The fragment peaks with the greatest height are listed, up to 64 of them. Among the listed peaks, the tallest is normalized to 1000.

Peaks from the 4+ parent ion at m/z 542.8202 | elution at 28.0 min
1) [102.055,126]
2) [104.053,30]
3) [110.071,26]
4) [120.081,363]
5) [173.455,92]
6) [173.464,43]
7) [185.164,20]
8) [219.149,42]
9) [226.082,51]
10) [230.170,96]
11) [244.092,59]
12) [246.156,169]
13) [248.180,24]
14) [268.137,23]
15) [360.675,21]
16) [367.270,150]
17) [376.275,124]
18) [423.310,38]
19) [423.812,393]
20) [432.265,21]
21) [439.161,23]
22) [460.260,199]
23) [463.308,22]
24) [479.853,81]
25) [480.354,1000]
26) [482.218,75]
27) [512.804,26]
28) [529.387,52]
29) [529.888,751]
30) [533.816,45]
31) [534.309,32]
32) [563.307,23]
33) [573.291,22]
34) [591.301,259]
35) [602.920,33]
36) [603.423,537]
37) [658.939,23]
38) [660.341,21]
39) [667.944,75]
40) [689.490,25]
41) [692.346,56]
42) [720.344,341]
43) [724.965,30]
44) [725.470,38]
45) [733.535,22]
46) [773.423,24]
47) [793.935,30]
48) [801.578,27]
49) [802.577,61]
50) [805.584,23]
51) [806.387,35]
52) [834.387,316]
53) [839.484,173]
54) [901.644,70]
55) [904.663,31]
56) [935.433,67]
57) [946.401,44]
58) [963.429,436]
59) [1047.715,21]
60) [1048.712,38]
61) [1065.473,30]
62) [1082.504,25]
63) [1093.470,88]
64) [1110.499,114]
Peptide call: [+229.1629]-TEMENEFVLIK[+229.1629]K[+229.1629]
Estimated confidence: 99%
Elemental formula: C90[13C]12H169N18[15N]3O27S
Precursor mass error: -0.7 ppm
Share of listed intensity explained: 80%
Bonds covered: 10 of 11
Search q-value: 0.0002
Source protein: Keratin, type II cytoskeletal 8 (KRT8, P05787)
Protein's organism: Homo sapiens
Order taken from the database: T1-E2
Fragment ions: immonium E = 102.055, immonium M = 104.053, immonium F = 120.081, internal EN-H2O = 226.082, cleaved tag = 230.170, internal EN = 244.092, y2++ = 367.270, y1 = 376.275, y3++ = 423.812, a2 = 432.265, b2 = 460.260, y4++ = 480.354, y5++ = 529.888, a3 = 563.307, b3-H2O = 573.291, b3 = 591.301, y6++ = 603.423, y7-H2O++ = 658.939, y7++ = 667.944, a4 = 692.346, b4 = 720.344, y8++ = 724.965, y8++ isotope = 725.470, y2 = 733.535, a5 = 806.387, b5 = 834.387, a6 = 935.433, b6-NH3 = 946.401, b6 = 963.429, a7 = 1082.504, b7-NH3 = 1093.470, b7 = 1110.499

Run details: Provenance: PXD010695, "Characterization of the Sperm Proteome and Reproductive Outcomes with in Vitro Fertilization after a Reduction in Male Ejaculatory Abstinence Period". The sample under study is from Homo sapiens. Sample details: material: sperm from semen; clinical group: normal. Proteins were digested with trypsin. Acquisition details: instrument Orbitrap Fusion, fragmentation HCD.